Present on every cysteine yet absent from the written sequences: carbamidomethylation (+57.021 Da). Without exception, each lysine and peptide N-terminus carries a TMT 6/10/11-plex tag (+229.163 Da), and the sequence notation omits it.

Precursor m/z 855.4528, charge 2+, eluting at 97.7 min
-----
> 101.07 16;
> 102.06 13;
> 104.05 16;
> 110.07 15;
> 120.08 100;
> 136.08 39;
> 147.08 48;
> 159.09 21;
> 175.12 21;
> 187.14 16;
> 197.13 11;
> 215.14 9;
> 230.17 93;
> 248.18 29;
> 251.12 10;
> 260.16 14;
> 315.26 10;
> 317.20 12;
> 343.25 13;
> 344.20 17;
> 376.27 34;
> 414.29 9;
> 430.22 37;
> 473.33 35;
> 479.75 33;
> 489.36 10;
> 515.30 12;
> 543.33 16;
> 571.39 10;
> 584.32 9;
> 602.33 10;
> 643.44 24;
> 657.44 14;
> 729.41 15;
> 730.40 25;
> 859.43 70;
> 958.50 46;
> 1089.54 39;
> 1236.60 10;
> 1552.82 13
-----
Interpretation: SPTSQEVMFLTIQ (prob. 99%)
Mods: only the fixed ones | Elemental formula: C73[13C]4H125N16[15N]O24S | Precursor mass error: +0.1 ppm | Intensity explained: 57% | Bond coverage: 10 of 12 | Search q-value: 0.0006 | Protein: Alpha-2-macroglobulin (A2M, Q7SIH1) | Position in protein: 94-106 | Taxon: Bos taurus
Assignments: imm. Q at 101.07 | imm. E at 102.06 | imm. M at 104.05 | imm. F at 120.08 | y1 at 147.08 | internal LT-CO at 187.14 | internal LT-H2O at 197.13 | internal LT at 215.14 | intact tag at 230.17 | y2 at 260.16 | b1 at 317.20 | b3 at 515.30 | b4-H2O at 584.32 | b4 at 602.33 | b5 at 730.40 | b6 at 859.43 | b7 at 958.50 | b8 at 1089.54 | b9 at 1236.60

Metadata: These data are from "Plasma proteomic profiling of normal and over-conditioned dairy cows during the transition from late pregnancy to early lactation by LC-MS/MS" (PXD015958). organism=Bos taurus. Sample conditions: strain: Holstein; material: blood plasma. Digested with trypsin. Run on Q Exactive Plus.